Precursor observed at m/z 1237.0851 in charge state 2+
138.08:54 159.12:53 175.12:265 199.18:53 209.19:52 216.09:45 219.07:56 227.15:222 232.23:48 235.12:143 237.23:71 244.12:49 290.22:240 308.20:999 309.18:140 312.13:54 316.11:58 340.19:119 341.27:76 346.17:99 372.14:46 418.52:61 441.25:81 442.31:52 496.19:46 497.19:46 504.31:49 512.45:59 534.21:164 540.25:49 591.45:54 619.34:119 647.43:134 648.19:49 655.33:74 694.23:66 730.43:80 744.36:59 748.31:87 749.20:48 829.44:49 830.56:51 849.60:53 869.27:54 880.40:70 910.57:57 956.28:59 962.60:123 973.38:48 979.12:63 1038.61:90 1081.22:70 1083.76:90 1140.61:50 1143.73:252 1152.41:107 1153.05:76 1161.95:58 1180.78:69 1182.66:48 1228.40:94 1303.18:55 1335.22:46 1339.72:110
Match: VAHPEITVDGDEATGTWYLQDR
Confidence: 99%
Modifications: none
Intensity explained: 45%
Bonds covered: 9 of 21
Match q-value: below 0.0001
Protein's organism: Mycolicibacterium smegmatis
Residues the ladder does not order: V1-A2, P4-E5, T7-D9, G10-D11, E12-T14, G15-T16, W17-D21
Annotated peaks:
138.08 54 ?
159.12 53 immonium W
175.12 265 y1
199.18 53 ?
209.19 52 ?
216.09 45 ?
219.07 56 ?
227.15 222 ?
232.23 48 ?
235.12 143 ?
237.23 71 ?
244.12 49 ?
290.22 240 y2 or b3-H2O
308.20 999 b3
309.18 140 ?
312.13 54 ?
316.11 58 ?
340.19 119 ?
341.27 76 ?
346.17 99 ?
372.14 46 ?
418.52 61 ?
441.25 81 ?
442.31 52 ?
496.19 46 ?
497.19 46 ?
504.31 49 ?
512.45 59 ?
534.21 164 b5
540.25 49 ?
591.45 54 ?
619.34 119 a6
647.43 134 b6
648.19 49 ?
655.33 74 ?
694.23 66 ?
730.43 80 b7-H2O
744.36 59 ?
748.31 87 ?
749.20 48 ?
829.44 49 b8-H2O
830.56 51 ?
849.60 53 ?
869.27 54 ?
880.40 70 y6
910.57 57 ?
956.28 59 ?
962.60 123 b9
973.38 48 ?
979.12 63 ?
1038.61 90 y8
1081.22 70 ?
1083.76 90 y19++
1140.61 50 ?
1143.73 252 ?
1152.41 107 y20++
1153.05 76 ?
1161.95 58 ?
1180.78 69 ?
1182.66 48 ?
1228.40 94 precursor-H2O++
1303.18 55 ?
1335.22 46 ?
1339.72 110 y11

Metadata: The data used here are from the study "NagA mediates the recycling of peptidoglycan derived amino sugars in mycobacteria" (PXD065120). In terms of species, the sample is from Mycolicibacterium smegmatis. Experimental condition: material: whole cells; medium: Middlebrook 7H9; time: mid-exponential phase (OD600 0.8); genotype: nagA deletion mutant. Proteolysis: trypsin. Instrument: Orbitrap Fusion. Fragment masses are of low resolution, good to about 0.5 m/z.